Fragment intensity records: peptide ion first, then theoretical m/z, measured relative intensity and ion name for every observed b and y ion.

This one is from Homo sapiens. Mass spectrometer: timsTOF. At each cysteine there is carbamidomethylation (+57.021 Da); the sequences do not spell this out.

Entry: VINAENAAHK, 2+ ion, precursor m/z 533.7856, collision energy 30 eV
284.1717   47 = y2
327.2027   34 = b3
527.2824   27 = b5
540.2889   34 = y5
669.3315   18 = y6
712.3624   29 = b7
740.3686   62 = y7
783.3995   26 = b8
854.4115   100 = y8

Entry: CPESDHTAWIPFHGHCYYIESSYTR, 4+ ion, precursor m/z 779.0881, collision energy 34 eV
414.1530   37 = b7²⁺
439.2299   91 = y3
449.6716   74 = b8²⁺
526.2620   58 = y4
542.7113   70 = b9²⁺
589.1923   60 = b5
599.2533   54 = b10²⁺
613.2940   43 = y5
647.7797   70 = b11²⁺
671.2926   34 = y10²⁺
726.2512   37 = b6
742.3366   43 = y6
768.3328   84 = y12²⁺
818.3541   45 = b14²⁺
836.8622   45 = y13²⁺
855.4207   70 = y7
886.8835   100 = b15²⁺
898.3359   49 = b8
910.3965   50 = y14²⁺
958.9229   54 = y15²⁺
966.8989   35 = b16²⁺
1015.4649   40 = y16²⁺
1018.4840   37 = y8
1048.4305   63 = b17²⁺
1084.4153   46 = b9
1108.5045   72 = y17²⁺
1129.9622   17 = b18²⁺
1181.5474   17 = y9
1197.4994   37 = b10
1441.6205   27 = b12

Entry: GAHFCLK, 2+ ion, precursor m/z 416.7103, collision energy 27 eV
260.1969   42 = y2
266.1248   46 = b3
413.1932   62 = b4
420.2275   26 = y3
567.2960   100 = y4
573.2238   45 = b5
686.3079   27 = b6
704.3549   39 = y5